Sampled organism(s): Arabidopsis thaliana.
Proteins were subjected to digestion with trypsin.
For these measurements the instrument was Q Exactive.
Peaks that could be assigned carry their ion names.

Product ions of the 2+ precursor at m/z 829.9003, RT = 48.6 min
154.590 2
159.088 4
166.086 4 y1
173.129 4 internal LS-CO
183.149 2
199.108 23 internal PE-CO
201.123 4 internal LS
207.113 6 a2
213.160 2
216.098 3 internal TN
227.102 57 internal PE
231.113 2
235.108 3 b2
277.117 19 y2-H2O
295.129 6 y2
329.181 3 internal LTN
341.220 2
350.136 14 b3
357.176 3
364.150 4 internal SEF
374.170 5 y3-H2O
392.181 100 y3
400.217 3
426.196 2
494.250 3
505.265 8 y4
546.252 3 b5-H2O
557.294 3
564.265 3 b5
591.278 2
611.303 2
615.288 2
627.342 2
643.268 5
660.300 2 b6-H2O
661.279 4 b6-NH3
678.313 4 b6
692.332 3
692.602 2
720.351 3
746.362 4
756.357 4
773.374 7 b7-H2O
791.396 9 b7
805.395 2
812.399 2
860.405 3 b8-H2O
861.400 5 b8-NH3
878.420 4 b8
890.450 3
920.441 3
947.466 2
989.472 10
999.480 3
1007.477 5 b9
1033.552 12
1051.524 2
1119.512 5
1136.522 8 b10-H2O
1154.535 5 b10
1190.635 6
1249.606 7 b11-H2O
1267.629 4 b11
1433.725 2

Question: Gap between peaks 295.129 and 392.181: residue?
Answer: A gap of 97.052 fits proline (P), residue mass 97.053.

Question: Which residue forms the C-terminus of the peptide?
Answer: Phenylalanine, i.e. F.

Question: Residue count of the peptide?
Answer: Number of residues: 14.

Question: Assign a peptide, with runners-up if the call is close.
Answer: AYDLTNLSEFLPEF
Probability correct: 0.99

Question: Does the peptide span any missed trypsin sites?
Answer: Zero.

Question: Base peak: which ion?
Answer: The peak at m/z 392.181 comes from y3, that is, the last 3 residues (PEF), charge 1+.

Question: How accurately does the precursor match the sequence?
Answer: The mass error is -0.9 ppm, as the calculated m/z is 829.9011.